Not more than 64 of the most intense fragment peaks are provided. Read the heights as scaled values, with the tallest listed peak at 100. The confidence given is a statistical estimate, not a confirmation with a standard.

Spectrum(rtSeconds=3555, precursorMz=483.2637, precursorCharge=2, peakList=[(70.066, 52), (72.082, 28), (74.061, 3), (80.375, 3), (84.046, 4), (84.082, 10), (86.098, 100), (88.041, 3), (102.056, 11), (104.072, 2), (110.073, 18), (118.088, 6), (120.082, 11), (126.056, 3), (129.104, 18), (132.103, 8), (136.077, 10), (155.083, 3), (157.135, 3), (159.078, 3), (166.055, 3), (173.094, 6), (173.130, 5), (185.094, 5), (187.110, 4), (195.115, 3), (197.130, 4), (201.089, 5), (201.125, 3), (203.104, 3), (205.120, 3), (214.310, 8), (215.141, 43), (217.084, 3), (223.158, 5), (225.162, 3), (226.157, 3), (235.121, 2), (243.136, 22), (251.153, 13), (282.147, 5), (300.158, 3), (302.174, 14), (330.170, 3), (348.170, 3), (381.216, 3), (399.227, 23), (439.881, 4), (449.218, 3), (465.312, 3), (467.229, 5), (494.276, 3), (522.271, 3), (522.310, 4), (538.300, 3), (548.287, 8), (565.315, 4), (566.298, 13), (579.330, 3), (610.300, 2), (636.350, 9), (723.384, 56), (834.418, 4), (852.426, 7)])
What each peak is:
  84.046 imm(E-H2O)
  86.098 imm(L/I)
  102.056 imm(E)
  120.082 imm(F)
  132.103 y1
  201.125 y2-H2O
  215.141 a2
  217.084 int ES
  243.136 b2
  302.174 a3
  330.170 b3
  522.310 y4
  579.330 y5
  636.350 y6
  723.384 y7
  834.418 b8
  852.426 y8
Leading candidate: LESGGFRSL, 80% or IESGQRYL, 20%
The fragments do not clearly separate these candidates.

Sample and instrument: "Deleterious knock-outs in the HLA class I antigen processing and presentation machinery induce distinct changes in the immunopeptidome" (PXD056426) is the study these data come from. Sample source (organism): Homo sapiens. Sample details: strain: HAP1; material: cultured cells; extract: HLA class I immunopeptides (W6/32 immunoprecipitation). The workflow contained no protease digestion step. Fragmentation: HCD; instrument: Q Exactive HF.